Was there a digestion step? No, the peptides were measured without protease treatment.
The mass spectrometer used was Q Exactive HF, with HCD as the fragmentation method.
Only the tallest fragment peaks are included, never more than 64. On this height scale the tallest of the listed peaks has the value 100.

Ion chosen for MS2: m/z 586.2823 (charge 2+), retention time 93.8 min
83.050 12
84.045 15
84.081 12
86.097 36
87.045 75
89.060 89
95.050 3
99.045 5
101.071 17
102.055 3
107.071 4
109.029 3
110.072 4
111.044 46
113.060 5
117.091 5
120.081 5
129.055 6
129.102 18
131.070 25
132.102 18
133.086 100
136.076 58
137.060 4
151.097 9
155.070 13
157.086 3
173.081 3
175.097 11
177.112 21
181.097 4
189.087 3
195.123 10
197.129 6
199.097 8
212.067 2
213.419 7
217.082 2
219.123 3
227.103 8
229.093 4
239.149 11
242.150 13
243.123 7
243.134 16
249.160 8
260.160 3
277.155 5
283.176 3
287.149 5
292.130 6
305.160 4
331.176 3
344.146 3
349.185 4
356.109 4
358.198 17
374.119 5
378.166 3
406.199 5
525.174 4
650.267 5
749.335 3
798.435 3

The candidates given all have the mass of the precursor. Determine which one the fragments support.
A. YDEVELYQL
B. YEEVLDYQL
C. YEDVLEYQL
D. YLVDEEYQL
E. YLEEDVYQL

E, namely YLEEDVYQL. Ion matches (b and y): 3 for A, 3 for B, 3 for C, 4 for D and 6 for E.

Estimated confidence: 99%
Fragment annotation: [(84.045, "imm. E-H2O"), (86.097, "imm. L/I"), (101.071, "imm. Q"), (102.055, "imm. E"), (132.102, "y1"), (136.076, "imm. Y"), (242.150, "y2-H2O"), (243.134, "y2-NH3"), (249.160, "a2"), (260.160, "y2"), (277.155, "b2"), (406.199, "b3"), (650.267, "b5"), (749.335, "b6")]